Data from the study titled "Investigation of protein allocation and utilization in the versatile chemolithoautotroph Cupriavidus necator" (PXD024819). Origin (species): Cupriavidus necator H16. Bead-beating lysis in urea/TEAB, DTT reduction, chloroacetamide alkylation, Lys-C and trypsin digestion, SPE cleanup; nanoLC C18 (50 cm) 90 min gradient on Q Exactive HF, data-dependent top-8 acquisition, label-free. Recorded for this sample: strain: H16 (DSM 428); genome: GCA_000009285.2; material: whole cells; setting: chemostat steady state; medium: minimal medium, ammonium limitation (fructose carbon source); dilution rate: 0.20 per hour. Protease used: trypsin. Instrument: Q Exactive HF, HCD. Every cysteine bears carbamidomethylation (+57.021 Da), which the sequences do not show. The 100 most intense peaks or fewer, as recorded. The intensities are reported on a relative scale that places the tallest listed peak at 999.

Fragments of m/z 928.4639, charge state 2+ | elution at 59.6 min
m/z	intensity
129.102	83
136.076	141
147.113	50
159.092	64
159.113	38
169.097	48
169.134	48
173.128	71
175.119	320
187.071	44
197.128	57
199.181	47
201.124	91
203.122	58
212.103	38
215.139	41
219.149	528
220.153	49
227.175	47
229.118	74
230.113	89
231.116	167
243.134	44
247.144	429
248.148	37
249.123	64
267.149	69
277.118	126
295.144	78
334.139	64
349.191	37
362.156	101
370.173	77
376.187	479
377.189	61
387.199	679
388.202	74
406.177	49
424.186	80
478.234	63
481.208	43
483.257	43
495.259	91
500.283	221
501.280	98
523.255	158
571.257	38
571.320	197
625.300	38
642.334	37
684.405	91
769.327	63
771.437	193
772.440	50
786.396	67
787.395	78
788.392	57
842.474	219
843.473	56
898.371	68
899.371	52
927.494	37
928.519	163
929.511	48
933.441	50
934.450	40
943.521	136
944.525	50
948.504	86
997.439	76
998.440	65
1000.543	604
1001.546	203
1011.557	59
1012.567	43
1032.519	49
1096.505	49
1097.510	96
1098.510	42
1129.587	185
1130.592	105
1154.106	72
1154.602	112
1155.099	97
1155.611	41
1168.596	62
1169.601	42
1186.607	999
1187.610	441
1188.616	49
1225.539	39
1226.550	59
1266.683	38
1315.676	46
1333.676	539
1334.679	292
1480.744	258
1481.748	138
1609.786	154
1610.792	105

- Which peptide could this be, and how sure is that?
  FVEFFGEGTASLALPDR - 0.99

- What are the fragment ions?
  - 173.13: SL-28 internal
- 175.12: y1
- 187.07: GE internal
- 201.12: SL internal
- 212.10: GTA-18 internal
- 219.15: a2
- 220.15: a2 iso1
- 229.12: VE internal
- 230.11: GTA internal
- 247.14: b2
- 248.15: b2 iso1
- 249.12: EF-28 internal
- 267.15: FF-28 internal
- 277.12: EF internal
- 295.14: FF internal
- 334.14: FGE internal
- 370.17: y3-17
- 376.19: b3
- 377.19: b3 iso1
- 387.20: y3
- 388.20: y3 iso1
- 406.18: EFF-18 internal
- 424.19: EFF internal
- 481.21: EFFG internal
- 483.26: y4-17
- 495.26: a4
- 500.28: y4
- 523.26: b4
- 571.32: y5
- 684.41: y6
- 771.44: y7
- 772.44: y7 iso1
- 842.47: y8
- 843.47: y8 iso1
- 943.52: y9
- 944.53: y9 iso1
- 1000.54: y10
- 1001.55: y10 iso1
- 1129.59: y11
- 1130.59: y11 iso1
- 1168.60: y12-18
- 1169.60: y12-18 iso1
- 1186.61: y12
- 1187.61: y12 iso1
- 1188.62: y12 iso2
- 1315.68: y13-18
- 1333.68: y13
- 1334.68: y13 iso1
- 1480.74: y14
- 1481.75: y14 iso1
- 1609.79: y15
- 1610.79: y15 iso1

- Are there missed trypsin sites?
  None.

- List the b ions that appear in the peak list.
  b2, b3 and b4.

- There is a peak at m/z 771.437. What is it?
  You are looking at y7 at m/z 771.437, which corresponds to the last 7 residues (SLALPDR), charge 1+.

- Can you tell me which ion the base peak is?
  Peak at m/z 1186.607, assigned y12: the last 12 residues (GEGTASLALPDR), charge 1+.